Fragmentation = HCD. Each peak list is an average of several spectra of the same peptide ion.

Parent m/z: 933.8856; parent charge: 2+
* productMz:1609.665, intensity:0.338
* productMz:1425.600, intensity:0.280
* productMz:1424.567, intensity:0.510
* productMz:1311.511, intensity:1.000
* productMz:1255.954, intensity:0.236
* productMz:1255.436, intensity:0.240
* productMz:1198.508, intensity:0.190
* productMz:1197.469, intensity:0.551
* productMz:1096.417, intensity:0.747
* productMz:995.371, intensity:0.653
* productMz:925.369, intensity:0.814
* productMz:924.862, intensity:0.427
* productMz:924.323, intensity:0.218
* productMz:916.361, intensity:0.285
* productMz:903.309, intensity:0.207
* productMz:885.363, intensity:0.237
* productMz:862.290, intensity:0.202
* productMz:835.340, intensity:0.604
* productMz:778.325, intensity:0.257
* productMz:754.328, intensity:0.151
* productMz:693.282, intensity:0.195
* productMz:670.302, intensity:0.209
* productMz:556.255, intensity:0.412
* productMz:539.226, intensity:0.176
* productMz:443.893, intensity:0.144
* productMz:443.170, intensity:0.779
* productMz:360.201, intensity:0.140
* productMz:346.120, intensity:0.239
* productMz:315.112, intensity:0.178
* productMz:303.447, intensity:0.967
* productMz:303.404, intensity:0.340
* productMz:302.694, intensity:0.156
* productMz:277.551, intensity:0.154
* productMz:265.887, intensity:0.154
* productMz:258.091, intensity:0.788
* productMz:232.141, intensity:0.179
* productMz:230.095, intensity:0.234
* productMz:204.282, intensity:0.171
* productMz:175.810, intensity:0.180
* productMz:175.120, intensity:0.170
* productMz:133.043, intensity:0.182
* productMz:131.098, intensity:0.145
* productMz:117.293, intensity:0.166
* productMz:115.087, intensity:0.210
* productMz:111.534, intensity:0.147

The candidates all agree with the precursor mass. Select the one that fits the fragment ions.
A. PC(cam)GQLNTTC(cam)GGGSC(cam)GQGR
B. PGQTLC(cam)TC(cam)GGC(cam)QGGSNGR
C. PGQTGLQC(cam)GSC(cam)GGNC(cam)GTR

Choice A (PC(cam)GQLNTTC(cam)GGGSC(cam)GQGR). The b and y ions that match come to 17 for A, 4 for B and 2 for C.

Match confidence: high
What each peak is:
175.120	y1
232.141	y2
360.201	y3
778.325	y8
835.340	y9
995.371	y10
1096.417	y11
1197.469	y12
1311.511	y13
1424.567	y14
1609.665	y16
885.363	y17^2
258.091	b2
315.112	b3
443.170	b4
556.255	b5
670.302	b6
539.226	b5-NH3
754.328	b7-NH3
230.095	a2
924.862	precursor-H2O^2
925.369	precursor-NH3^2
346.120	internal C(cam)GQ
133.043	imm C(cam)